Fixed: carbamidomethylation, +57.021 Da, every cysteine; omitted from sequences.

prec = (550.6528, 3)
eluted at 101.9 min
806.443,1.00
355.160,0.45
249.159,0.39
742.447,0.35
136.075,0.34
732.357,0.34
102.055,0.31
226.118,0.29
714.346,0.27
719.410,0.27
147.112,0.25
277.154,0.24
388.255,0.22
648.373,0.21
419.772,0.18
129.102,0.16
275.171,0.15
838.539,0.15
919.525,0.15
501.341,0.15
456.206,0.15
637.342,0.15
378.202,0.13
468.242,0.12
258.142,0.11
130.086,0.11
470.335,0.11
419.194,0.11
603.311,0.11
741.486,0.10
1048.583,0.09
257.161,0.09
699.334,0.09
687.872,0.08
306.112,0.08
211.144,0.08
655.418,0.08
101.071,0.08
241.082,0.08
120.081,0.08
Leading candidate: IENNIDLPSLAPLIK
Certainty: 0.90
Could also be: -
Modifications: none | Molecular formula: C75H128N18O23 | Monoisotopic mass: 1648.9400 Da | Precursor error: -2.1 ppm | Backbone bonds with an ion: 5 of 14 | Observed mass: 1648.937 Da | Order taken from the database: I1-D6, S9-A11, P12-I14
Labelled peaks:
102.055 → imm E
147.112 → y1
419.772 → y8(2+)
129.102 → y1-H2O
838.539 → y8
130.086 → y1-NH3
470.335 → y4
741.486 → y7
699.334 → b6
Probably mixed in: LYTPQEISAM[Oxidation]ILQK [z=3] - y2 275.171, b2 277.154, b3 378.202, y3 388.255, y4 501.341, b5 603.311, y5 648.373, y6 719.410, b6 732.357, y7 806.443, y8 919.525

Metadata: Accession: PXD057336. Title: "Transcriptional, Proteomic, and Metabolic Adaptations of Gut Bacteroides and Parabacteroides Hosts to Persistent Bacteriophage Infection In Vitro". Pellets and lyophilized supernatants were lysed in SDS/TEAB, reduced with DTT, alkylated with IAA and trypsin-digested on S-Trap columns. 1D nanoLC-MS/MS ran on a 75 cm C18 column with a 140 min gradient on an Orbitrap Exploris 480, top-15 DDA. The protease here was trypsin. Setup: Orbitrap Exploris 480, HCD.